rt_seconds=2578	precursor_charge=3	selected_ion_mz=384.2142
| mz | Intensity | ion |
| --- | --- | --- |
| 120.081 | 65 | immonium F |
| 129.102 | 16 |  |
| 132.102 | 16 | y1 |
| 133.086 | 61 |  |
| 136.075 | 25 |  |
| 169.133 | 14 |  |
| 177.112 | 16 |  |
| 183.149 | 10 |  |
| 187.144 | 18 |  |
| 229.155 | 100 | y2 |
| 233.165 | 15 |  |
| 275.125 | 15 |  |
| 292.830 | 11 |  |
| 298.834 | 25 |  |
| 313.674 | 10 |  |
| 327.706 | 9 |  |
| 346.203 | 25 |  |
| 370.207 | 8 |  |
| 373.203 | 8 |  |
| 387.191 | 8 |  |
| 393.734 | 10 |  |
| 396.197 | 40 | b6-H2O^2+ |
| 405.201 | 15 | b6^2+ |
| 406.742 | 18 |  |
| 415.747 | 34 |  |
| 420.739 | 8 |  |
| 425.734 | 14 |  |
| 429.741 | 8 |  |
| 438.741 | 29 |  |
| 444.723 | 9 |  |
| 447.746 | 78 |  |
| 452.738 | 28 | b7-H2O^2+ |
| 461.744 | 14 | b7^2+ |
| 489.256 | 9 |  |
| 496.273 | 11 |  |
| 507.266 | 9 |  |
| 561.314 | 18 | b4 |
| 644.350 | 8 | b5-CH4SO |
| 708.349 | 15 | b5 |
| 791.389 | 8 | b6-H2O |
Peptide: ERFKM(+15.99)TIPL
How sure: 99%
Mods: oxidation on M5 | Molecular formula: C52H87N13O14S | Intensity explained: 38% | Backbone bonds with an ion: 5 of 8 | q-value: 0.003 | Species: Homo sapiens | Neutral mass: 1149.621 Da | Order not shown by the fragments: E1-K4

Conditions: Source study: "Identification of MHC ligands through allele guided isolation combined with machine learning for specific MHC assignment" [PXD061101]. This one is from Homo sapiens. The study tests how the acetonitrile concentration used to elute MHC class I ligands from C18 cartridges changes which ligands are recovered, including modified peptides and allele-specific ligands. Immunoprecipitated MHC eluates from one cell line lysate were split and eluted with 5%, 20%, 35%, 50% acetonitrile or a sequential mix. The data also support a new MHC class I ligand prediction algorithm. Digestion protocol: none (no protease). Instrument: Q Exactive, HCD.